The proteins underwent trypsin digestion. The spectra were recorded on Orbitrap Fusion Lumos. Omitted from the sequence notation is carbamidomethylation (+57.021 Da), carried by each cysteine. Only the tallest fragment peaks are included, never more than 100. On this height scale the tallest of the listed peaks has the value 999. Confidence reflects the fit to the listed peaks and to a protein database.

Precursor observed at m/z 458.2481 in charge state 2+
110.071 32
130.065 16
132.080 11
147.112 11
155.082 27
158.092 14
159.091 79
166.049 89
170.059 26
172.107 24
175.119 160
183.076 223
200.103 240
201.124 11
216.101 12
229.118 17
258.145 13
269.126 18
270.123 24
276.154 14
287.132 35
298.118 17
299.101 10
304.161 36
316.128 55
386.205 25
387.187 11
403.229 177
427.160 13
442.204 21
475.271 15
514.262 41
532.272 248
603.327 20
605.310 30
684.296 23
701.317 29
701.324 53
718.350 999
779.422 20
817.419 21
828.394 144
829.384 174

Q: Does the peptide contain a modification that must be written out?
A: No, none.

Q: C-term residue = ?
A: Residue: arginine (R).

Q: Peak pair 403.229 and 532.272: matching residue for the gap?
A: That is a gap of 129.043, so it matches glutamate (E) (residue mass 129.043).

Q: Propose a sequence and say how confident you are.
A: QAALEDLR, 90%

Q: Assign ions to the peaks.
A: 175.12 -> y1; 403.23 -> y3; 532.27 -> y4; 200.10 -> b2; 158.09 -> y1-NH3; 386.21 -> y3-NH3; 514.26 -> y4-H2O; 183.08 -> b2-NH3; 172.11 -> a2

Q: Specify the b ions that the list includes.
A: b2.